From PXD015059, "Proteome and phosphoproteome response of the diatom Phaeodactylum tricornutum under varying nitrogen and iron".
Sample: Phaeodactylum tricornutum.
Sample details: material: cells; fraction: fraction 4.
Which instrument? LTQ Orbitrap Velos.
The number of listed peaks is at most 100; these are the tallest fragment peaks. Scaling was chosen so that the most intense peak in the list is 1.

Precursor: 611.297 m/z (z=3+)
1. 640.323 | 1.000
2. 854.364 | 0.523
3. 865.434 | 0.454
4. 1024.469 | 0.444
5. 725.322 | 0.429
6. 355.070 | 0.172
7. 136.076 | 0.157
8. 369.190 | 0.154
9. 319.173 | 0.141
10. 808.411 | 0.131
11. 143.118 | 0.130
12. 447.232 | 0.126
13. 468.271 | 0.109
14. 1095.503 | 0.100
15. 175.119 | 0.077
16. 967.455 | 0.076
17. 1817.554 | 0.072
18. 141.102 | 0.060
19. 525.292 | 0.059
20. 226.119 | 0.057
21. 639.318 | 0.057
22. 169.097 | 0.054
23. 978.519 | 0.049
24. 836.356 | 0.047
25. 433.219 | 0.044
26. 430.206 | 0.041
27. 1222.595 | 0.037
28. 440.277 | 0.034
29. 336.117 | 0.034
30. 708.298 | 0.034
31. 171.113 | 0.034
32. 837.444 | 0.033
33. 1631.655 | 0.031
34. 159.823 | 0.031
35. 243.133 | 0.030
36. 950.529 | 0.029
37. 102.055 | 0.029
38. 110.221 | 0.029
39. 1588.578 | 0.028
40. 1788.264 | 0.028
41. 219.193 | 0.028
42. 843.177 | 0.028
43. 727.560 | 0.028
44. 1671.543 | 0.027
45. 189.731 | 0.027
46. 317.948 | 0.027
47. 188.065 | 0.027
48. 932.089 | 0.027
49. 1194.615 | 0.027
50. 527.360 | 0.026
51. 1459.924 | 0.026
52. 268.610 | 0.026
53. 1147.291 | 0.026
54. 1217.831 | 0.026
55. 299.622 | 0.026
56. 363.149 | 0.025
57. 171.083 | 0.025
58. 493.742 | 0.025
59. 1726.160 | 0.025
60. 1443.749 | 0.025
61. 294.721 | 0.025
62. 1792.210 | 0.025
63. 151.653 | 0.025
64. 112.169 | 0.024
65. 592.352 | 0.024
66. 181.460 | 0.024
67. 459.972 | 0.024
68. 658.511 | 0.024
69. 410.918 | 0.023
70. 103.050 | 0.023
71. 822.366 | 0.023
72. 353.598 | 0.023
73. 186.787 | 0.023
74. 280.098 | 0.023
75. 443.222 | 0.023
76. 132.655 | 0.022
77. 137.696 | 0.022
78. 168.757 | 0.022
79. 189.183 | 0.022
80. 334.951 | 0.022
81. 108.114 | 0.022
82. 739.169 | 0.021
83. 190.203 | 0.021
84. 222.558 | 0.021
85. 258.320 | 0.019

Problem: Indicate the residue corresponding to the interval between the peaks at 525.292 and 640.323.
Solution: Taking the difference yields 115.031, in agreement with aspartate (D), residue mass 115.027.

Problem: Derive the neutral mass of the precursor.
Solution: 1830.869 Da; that is (m/z − 1.00728) times 3.

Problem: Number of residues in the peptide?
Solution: 14 residues in total.

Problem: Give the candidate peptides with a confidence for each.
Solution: [iTRAQ8plex]-YGDPAGLEDYQGSR
Assignment confidence: 99%

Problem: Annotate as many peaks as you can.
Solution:
ion	m/z
imm E	102.055
imm Y	136.076
int PA-CO	141.102
int GL-CO	143.118
int PA	169.097
int GL	171.113
y1	175.119
int PAG	226.119
int LE	243.133
y3	319.173
y4-NH3	430.206
a1	440.277
y4	447.232
b1	468.271
b2	525.292
b3	640.323
y6-NH3	708.298
y6	725.322
b5	808.411
y7-H2O	836.356
a6	837.444
y7	854.364
b6	865.434
a7	950.529
y8	967.455
b7	978.519
y9	1024.469
y10	1095.503
b9	1222.595